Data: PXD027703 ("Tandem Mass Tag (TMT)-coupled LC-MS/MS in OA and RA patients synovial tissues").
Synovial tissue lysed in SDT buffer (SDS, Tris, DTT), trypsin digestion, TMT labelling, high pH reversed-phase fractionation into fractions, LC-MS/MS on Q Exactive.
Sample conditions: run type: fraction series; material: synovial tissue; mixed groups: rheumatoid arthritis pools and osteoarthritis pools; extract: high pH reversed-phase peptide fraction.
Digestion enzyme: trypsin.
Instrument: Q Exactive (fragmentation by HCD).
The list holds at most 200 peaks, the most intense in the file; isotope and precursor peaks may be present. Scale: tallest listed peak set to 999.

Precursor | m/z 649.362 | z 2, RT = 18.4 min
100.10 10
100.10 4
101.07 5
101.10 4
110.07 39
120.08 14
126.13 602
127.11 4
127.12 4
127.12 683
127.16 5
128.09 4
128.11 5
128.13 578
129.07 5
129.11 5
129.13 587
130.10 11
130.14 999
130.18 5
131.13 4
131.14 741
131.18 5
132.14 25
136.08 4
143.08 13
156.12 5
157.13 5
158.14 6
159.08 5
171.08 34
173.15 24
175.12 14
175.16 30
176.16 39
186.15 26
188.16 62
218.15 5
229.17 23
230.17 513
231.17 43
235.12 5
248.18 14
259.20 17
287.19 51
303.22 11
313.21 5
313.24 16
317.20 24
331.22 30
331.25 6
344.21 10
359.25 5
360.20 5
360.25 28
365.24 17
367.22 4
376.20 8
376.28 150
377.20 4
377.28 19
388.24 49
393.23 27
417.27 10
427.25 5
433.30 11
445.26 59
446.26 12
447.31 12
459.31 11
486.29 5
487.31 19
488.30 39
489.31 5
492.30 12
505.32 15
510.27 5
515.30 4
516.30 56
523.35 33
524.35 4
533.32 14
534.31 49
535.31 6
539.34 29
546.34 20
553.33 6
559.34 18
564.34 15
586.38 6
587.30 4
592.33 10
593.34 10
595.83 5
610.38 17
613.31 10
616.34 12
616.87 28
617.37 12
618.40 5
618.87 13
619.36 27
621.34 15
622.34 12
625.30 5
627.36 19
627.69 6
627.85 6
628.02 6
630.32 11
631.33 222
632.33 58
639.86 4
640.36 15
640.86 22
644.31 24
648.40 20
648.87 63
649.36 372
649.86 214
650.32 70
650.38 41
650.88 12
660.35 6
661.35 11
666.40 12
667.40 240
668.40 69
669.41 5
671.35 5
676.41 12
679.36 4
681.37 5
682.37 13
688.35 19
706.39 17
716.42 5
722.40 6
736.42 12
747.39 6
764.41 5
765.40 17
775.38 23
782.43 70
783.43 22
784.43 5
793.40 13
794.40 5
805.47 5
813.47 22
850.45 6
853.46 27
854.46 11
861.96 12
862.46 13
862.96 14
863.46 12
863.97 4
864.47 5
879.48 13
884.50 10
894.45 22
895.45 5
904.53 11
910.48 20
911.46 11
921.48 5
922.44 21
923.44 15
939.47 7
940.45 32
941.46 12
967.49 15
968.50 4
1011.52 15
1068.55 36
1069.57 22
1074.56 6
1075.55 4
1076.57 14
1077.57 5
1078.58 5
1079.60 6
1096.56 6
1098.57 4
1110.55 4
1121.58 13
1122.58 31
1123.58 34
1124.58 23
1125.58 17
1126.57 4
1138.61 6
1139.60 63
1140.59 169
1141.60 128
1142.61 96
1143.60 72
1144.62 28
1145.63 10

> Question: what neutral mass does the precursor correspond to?
1296.709 Da, i.e. (m/z − 1.00728) × 2.

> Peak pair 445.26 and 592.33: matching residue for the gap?
Observed 147.07, residue mass 147.07, matched to phenylalanine (F).

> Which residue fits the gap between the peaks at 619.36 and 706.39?
Difference 87.03, in line with serine (S) (residue mass 87.03).

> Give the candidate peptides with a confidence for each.
#1 [TMT6plex]-TNFSNEK[TMT6plex] (99%)

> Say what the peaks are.
imm. F = 120.08, tag reporter = 126.13, tag reporter = 127.12, tag reporter = 128.13, tag reporter = 129.13, tag reporter = 130.14, tag reporter = 131.13, tag reporter = 131.14, tag reporter+i = 132.14, tag ion = 230.17, tag ion+i = 231.17, a1 = 303.22, b1 = 331.22, y1-17 = 359.25, y1 = 376.28, y1+i = 377.28, a2 = 417.27, b2-18 = 427.25, b2 = 445.26, y2-18 = 487.31, y2 = 505.32, a3 = 564.34, b3 = 592.33, y3 = 619.36, p-18(2+) = 640.36, p-17(2+) = 640.86, p(2+) = 649.36, p(2+)+i = 649.86, b4-18 = 661.35, b4 = 679.36, y4 = 706.39, b5-18 = 775.38, b5 = 793.40, b5+i = 794.40, y5 = 853.46, a6 = 894.45, a6+i = 895.45, b6 = 922.44, y6 = 967.49, y6+i = 968.50
Another precursor seems to contribute: [TMT6plex]-YVETQAK[TMT6plex] [z=2] - y2 = 447.31, b2 = 492.30, b3 = 621.34, y5 = 805.47, b5 = 850.45, y6 = 904.53